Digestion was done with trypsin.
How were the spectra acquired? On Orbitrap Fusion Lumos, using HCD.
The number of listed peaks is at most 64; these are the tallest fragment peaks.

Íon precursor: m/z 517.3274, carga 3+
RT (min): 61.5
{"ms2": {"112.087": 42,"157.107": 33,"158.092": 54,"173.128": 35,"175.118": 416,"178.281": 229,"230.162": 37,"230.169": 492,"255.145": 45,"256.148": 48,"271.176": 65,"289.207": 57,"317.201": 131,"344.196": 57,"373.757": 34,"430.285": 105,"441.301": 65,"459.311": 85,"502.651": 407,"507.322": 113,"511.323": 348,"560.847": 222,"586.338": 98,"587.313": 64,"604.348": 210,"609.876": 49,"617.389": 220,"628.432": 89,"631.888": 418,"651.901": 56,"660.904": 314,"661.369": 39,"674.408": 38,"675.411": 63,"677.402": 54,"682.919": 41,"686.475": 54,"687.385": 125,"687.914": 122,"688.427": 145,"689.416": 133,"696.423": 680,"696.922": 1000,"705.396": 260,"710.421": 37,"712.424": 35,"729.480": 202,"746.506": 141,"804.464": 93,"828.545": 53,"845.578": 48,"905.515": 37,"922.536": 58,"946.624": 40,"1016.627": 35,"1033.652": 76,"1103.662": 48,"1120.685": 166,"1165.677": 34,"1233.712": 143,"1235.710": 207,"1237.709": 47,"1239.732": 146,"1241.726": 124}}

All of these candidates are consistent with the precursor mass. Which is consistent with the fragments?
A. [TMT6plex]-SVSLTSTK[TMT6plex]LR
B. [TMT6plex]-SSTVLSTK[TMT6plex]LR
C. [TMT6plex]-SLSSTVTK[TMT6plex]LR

The peptide is [TMT6plex]-SLSSTVTK[TMT6plex]LR (C). The counts of b and y ions that match are 9 for A, 11 for B and 17 for C.

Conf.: firm, 99%
Peak labels:
m/z 112.087: Imm-R-NH3
m/z 157.107: y1-H2O
m/z 158.092: y1-NH3
m/z 175.118: y1
m/z 230.169: whole tag
m/z 271.176: y2-NH3
m/z 289.207: a1
m/z 317.201: b1
m/z 373.757: y4++
m/z 430.285: b2
m/z 441.301: internal-TK[TMT6plex]-H2O
m/z 459.311: internal-TK[TMT6plex]
m/z 511.323: prec-H2O+++
m/z 560.847: y8++
m/z 586.338: b4-H2O
m/z 604.348: b4
m/z 617.389: y9++
m/z 628.432: y3-NH3
m/z 631.888: b8++
m/z 677.402: a5
m/z 687.385: b5-H2O
m/z 688.427: b9++
m/z 705.396: b5
m/z 729.480: y4-NH3
m/z 746.506: y4
m/z 804.464: b6
m/z 828.545: y5-NH3
m/z 845.578: y5
m/z 905.515: b7
m/z 946.624: y6
m/z 1016.627: y7-NH3
m/z 1033.652: y7
m/z 1103.662: y8-NH3
m/z 1120.685: y8